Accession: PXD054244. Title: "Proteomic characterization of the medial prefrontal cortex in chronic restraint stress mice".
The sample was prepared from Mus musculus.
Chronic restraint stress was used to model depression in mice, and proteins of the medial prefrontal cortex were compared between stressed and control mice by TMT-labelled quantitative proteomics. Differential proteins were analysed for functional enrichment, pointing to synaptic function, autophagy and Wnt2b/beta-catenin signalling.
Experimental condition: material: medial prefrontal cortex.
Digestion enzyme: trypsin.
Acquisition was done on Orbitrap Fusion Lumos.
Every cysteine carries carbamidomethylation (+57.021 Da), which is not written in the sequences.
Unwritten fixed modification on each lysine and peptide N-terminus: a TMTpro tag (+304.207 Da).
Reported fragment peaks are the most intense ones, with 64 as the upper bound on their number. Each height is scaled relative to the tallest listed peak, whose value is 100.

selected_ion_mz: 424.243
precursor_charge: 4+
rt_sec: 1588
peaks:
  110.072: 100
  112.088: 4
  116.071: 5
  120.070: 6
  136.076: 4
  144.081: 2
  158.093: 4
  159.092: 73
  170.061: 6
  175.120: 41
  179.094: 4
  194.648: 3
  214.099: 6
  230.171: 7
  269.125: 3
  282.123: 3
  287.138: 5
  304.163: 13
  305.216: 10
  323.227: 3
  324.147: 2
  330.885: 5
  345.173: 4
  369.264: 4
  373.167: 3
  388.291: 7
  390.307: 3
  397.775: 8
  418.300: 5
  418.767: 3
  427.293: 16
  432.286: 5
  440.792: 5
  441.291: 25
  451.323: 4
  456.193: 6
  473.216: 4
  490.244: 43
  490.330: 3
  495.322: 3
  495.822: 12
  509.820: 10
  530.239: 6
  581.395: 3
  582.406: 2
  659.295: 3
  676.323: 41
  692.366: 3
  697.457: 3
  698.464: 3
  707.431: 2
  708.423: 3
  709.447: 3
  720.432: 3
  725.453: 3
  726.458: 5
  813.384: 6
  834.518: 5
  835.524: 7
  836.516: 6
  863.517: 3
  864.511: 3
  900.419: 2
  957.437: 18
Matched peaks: 175.12 (y1 +R), 304.16 (y2 +E), 490.24 (y3 +W), 676.32 (y4 +W), 813.38 (y5 +H), 900.42 (y6 +S), 957.44 (y7 +G), 369.26 (b1++ +K), 397.78 (b2++ +G), 441.29 (b3++ +S), 509.82 (b4++ +H), 158.09 (y1-NH3), 287.14 (y2-NH3), 473.22 (y3-NH3), 659.30 (y4-NH3), 432.29 (b3-H2O++), 282.12 (internal-GSH), 324.15 (internal-HW), 345.17 (internal-WW-CO), 373.17 (internal-WW), 110.07 (immonium H), 112.09 (immonium R-NH3), 159.09 (immonium W), 305.22 (cleaved tag)
Peptide matches:
* KGSHWWER - confident
Modifications: only the fixed ones | Chemical formula: C66[13C]14H118N18[15N]4O18 | Bond coverage: 7 of 7 | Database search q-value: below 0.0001 | Order not fixed by the main ion series: none